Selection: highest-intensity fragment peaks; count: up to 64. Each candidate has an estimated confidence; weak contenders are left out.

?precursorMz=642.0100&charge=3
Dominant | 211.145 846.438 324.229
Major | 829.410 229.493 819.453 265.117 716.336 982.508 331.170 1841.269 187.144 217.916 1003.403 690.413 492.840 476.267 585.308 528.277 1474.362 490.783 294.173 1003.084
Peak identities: y4+ at 476.27; y6+ +TI at 690.41; y7+ +E at 819.45; y8+ +Y at 982.51; b5+ at 585.31; b6+ +M at 716.34; b7+ +L at 829.41
Best hit: NKNDIMLLYETITDIK (0.90)
Modifications: none
Molecular formula: C85H142N20O28S
Theoretical neutral mass: 1923.0023 Da
Error: +3.0 ppm
Measured neutral mass: 1923.008 Da
Order taken from the database: N1-I5, T11-I12, T13-K16

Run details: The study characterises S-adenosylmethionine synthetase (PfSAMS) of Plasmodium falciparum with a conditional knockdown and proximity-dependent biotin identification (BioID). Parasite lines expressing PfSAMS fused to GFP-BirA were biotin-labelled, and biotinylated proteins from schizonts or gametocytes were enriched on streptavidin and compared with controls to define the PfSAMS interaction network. Sample conditions: organism: Plasmodium falciparum; strain: NF54; extract: streptavidin pull-down of biotinylated proteins; method: nanoLC-MS/MS Orbitrap Exploris 480 DDA positive mode. Cleavage enzyme: trypsin. Fragment ions were generated by HCD.